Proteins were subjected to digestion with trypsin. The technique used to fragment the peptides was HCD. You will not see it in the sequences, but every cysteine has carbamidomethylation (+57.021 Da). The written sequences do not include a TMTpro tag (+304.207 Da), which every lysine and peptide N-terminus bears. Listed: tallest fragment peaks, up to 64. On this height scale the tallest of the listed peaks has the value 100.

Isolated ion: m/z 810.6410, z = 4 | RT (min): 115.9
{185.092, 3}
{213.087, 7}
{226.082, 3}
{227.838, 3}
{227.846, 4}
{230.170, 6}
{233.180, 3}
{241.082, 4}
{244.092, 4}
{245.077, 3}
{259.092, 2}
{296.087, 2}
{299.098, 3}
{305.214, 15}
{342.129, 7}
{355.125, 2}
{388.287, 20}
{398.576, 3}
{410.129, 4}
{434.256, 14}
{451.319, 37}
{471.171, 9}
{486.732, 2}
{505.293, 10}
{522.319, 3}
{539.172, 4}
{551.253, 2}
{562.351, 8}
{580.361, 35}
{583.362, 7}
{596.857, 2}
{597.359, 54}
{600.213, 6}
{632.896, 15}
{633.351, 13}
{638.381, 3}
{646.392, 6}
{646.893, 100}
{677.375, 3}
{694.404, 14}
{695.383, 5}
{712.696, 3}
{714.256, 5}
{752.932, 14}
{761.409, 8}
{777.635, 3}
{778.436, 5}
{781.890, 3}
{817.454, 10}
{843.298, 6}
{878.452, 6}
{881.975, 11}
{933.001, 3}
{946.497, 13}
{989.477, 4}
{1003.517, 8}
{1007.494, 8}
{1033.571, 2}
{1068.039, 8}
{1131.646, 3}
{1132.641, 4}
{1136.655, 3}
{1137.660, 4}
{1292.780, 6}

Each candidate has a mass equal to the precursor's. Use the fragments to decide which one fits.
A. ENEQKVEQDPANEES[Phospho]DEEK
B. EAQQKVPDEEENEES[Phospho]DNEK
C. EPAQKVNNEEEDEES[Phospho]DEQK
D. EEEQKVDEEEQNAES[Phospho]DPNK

(B)

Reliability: 0.99
Peak assignments:
| m/z | ion |
|---|---|
| 185.092 | internal PD-CO |
| 213.087 | internal PD |
| 226.082 | internal EN-H2O |
| 241.082 | internal EE-H2O |
| 244.092 | internal EN |
| 245.077 | internal DE |
| 259.092 | internal EE |
| 305.214 | intact tag |
| 342.129 | internal PDE |
| 434.256 | b1+ |
| 451.319 | y1+ |
| 471.171 | internal PDEE |
| 505.293 | b2+ |
| 562.351 | y2-H2O+ |
| 580.361 | y2+ |
| 597.359 | b5++ |
| 600.213 | internal PDEEE |
| 633.351 | b3+ |
| 638.381 | b6-NH3++ |
| 646.893 | b6++ |
| 677.375 | y3-NH3+ |
| 694.404 | y3+ |
| 714.256 | internal PDEEEN |
| 752.932 | b8++ |
| 761.409 | b4+ |
| 817.454 | b9++ |
| 878.452 | y5-H3PO4+ |
| 881.975 | b10++ |
| 946.497 | b11++ |
| 1003.517 | b12++ |
| 1007.494 | y6-H3PO4+ |
| 1068.039 | b13++ |
| 1292.780 | b6+ |